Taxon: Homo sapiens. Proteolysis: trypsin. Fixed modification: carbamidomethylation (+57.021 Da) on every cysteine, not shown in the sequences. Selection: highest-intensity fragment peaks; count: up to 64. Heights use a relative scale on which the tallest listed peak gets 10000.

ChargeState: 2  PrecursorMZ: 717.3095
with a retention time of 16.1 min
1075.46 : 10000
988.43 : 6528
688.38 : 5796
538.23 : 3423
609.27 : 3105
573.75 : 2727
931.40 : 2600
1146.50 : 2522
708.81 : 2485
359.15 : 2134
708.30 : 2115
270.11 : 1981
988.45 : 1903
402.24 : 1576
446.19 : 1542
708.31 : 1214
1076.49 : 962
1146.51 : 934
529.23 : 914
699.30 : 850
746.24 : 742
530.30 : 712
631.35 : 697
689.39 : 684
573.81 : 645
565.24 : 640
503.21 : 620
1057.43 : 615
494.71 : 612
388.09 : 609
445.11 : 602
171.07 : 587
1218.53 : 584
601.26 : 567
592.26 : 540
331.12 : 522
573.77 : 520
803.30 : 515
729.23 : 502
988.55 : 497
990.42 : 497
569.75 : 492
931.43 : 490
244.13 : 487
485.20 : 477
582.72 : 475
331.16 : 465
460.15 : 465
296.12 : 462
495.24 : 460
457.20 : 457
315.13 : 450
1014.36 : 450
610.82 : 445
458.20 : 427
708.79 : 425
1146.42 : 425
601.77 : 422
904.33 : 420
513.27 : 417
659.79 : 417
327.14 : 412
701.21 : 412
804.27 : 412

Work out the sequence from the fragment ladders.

The precursor at m/z 717.3095, charge 2+, has a neutral mass of 1432.604 Da.

In the y series, reading runs from the C-terminus and begins at water plus a proton (19.018):
y(n) 402.24: +383.22 = a stretch of undetermined residues
y(n) 530.30: +128.06 = Q
y(n) 631.35: +101.05 = T
y(n) 688.38: +57.03 = G
y(n) 931.40: +243.02 = Y(+79.97)
y(n) 988.43: +57.03 = G
y(n) 1075.46: +87.03 = S
y(n) 1146.50: +71.04 = A
Last y ion to MH+: 287.11 = a gap (could be T + W, in either order)

Stepping through the b ions from the N-terminus, beginning from a proton (1.007):
b(n) 359.15: +358.14 = a stretch of undetermined residues
b(n) 446.19: +87.04 = S
b(n) 503.21: +57.02 = G
b(n) 746.24: +243.03 = Y(+79.97)
b(n) 904.33: +158.09 = a stretch of undetermined residues
b(n) 1146.42: +242.09 = a gap (could be N + Q, in either order)
The whole peptide (MH+ - H2O) lies 269.18 above the last b ion, matching a gap (could be L/I + R, in either order)

Given the precursor mass, the b ion at 1146.42 and the y ion at 402.24 break bonds that are 114.04 apart: N

The steps fix [287.11 Da]ASGY[+79.9663]GTQN[269.18 Da], where a mass stands for residues that they leave open.

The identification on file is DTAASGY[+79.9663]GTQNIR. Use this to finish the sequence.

Gap 287.11 -> DTA (287.112)
Gap 269.18 -> IR (269.185)
Total: 1432.598 Da calculated, 1432.604 Da from the precursor.

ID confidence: confident
Labelled peaks:
internal TAA 244.13
b3-H2O 270.11
a4 331.16
b4 359.15
internal SGY[+79.9663] 388.09
y3 402.24
internal SGY[+79.9663]G 445.11
b5 446.19
y7-H2O^2+ 457.20
b6-H2O 485.20
y8^2+ 494.71
b6 503.21
y9-H2O^2+ 529.23
y4 530.30
y9^2+ 538.23
y10-NH3^2+ 565.24
y10^2+ 573.75
y11^2+ 609.27
y5 631.35
y12^2+ 659.79
y6 688.38
prec-H2O^2+ 708.30
prec-NH3^2+ 708.79
prec-H2O^2+ 13C 708.81
b7 746.24
b9 904.33
y7 931.40
y8 988.43
b10-H2O 1014.36
y9-H2O 1057.43
y9 1075.46
b11 1146.42
y10 1146.50